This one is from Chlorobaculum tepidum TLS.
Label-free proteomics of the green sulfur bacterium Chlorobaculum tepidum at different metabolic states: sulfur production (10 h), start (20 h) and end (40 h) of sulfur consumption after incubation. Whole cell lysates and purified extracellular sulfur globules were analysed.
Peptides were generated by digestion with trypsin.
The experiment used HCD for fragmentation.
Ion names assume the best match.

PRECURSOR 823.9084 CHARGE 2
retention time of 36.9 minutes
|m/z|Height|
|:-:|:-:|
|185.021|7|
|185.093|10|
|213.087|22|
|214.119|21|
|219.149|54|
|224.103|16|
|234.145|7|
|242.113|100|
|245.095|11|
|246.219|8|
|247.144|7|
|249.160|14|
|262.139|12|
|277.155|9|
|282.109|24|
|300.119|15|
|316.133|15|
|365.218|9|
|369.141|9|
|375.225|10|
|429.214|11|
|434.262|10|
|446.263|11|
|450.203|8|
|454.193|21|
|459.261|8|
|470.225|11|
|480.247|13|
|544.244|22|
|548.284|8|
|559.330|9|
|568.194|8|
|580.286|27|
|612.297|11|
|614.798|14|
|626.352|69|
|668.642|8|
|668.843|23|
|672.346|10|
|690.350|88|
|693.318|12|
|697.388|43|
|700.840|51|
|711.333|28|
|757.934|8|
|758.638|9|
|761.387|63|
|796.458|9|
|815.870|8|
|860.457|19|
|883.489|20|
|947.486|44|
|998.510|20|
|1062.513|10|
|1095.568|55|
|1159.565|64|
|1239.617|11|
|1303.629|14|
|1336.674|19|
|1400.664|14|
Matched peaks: y2 +DK at 262.139, y3 +L at 375.225, y4 +A at 446.263, y6 +PM(+15.99) at 690.350, y7 +A at 761.387, y8 +V at 860.457, y9 +S at 947.486, y10 +D at 1062.513, y11 +P at 1159.565, y11^2 at 580.286, y13 +GS at 1303.629, y14 +P at 1400.664, y14^2 at 700.840, b2 +FV at 247.144, y6-CH4SO at 626.352, y7-CH4SO at 697.388, y8-CH4SO at 796.458, y9-CH4SO at 883.489, y10-CH4SO at 998.510, y11-CH4SO at 1095.568, y11-CH4SO^2 at 548.284, y12-H2O^2 at 614.798, y13-CH4SO at 1239.617, y14-CH4SO at 1336.674, y14-CH4SO^2 at 668.843, a2 at 219.149, PGS-H2O internal at 224.103, PGS internal at 242.113, SPD-H2O internal at 282.109, SPD internal at 300.119, APM(+15.99) internal at 316.133, PM(+15.99)AL internal at 429.214, PGSPD internal at 454.193, PDSVA internal at 470.225, PM(+15.99)ALD internal at 544.244
Candidate peptides:
1. FVPGSPDSVAPM(+15.99)ALDK (99%)
Mods: oxidation on M12
Formula: C73H115N17O24S
Calculated mass: 1645.8022 Da
Error: +0.1 ppm
Matched intensity: 79%
Bond coverage: 11 of 15
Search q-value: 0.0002
Protein: YfhO family protein (CT2205, Q8KAF7)
Protein positions: 31-46
Protein's organism: Chlorobaculum tepidum